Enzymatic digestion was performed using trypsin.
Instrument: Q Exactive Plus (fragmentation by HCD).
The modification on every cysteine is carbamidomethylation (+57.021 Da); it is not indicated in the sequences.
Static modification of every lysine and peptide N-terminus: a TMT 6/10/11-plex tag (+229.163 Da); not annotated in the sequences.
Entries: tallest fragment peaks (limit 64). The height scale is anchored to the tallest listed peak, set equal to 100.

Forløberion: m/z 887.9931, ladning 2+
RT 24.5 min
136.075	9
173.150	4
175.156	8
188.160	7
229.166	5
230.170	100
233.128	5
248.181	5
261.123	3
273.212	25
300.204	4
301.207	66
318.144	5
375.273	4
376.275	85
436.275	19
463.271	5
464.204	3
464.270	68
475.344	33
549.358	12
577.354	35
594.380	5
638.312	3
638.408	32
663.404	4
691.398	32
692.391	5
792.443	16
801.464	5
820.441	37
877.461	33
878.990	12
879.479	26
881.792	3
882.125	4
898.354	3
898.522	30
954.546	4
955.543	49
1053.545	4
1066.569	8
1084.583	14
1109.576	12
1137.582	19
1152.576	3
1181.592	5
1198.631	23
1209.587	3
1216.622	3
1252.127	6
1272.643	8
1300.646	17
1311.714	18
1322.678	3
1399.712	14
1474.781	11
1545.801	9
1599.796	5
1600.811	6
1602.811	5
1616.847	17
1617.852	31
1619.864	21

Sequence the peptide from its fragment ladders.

At charge 2+, a precursor m/z of 887.9931 gives a neutral mass of 1773.972 Da.

From a start of water plus a proton (19.018), the y ions read from the C-terminal end:
y1 376.275: +357.257 = K(+229.16)
y2 475.344: +99.069 = V
y3 638.408: +163.064 = Y
y4 801.464: +163.056 = Y
y5 898.522: +97.058 = P
y6 955.543: +57.021 = G
y7 1084.583: +129.040 = E
y8 1198.631: +114.048 = N
y9 1311.714: +113.083 = L/I
y10 1474.781: +163.067 = Y
From the end of the y ladder to the whole peptide (MH+): 300.20 = A with the terminal +229.16

The b-ion series, read from the N-terminus, with a start of 1.007 (one proton):
b1 301.207: +300.200 = A with the terminal +229.16
b2 464.270: +163.063 = Y
b3 577.354: +113.084 = L/I
b4 691.398: +114.044 = N
b5 820.441: +129.043 = E
b6 877.461: +57.020 = G
b8 1137.582: +260.121 = a gap, perhaps L/I + M(+15.99), or P + Y
b9 1300.646: +163.064 = Y
b10 1399.712: +99.066 = V
From the final b ion to the full peptide (MH+, water subtracted): 357.26 = K(+229.16)

The sequence assigned to this spectrum is AYLNEGPYYVK, and its computed mass is 1773.971 Da. The masses do not tell L from I, so that choice is not read from the ladders.

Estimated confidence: 0.99
Peak assignments:
y1 376.275
y2 475.344
y3 638.408
y4 801.464
y5 898.522
y6 955.543
y7 1084.583
y8 1198.631
y9 1311.714
y10 1474.781
b1 301.207
b2 464.270
b3 577.354
b4 691.398
b5 820.441
b6 877.461
b8 1137.582
b9 1300.646
b10 1399.712
y7-H2O 1066.569
a1 273.212
a2 436.275
a3 549.358
a4 663.404
a5 792.443
a8 1109.576
a9 1272.643
parent-H2O(2+) 878.990
parent-NH3(2+) 879.479
internal PY-CO 233.128
internal PY 261.123
internal GPY 318.144
imm. Y 136.075
cleaved tag 230.170